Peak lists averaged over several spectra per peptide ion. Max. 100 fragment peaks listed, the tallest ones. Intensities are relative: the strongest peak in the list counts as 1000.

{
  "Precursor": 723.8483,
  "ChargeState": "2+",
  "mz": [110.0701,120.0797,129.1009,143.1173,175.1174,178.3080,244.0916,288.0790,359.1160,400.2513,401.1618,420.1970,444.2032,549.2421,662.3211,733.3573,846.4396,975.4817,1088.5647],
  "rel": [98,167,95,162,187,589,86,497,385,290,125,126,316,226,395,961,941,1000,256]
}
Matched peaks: 175.12 y1 | 420.20 y3 | 549.24 y4 | 662.32 y5 | 733.36 y6 | 846.44 y7 | 975.48 y8 | 1088.56 y9 | 244.09 b3 | 359.12 b4 | 288.08 N(deam)GD internal | 401.16 N(deam)GDI internal
Rank 1: AN(deam)GDIELAIENMR
Assignment confidence: confident
Also possible: n/a
Modifications: deamidation on N2; Chemical formula: C59H99N17O23S; Monoisotopic mass: 1445.6820 Da; Species: Escherichia coli; Order taken from the database: A1-G3, N11-M12

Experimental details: Sample from Escherichia coli. The experiment used HCD for fragmentation.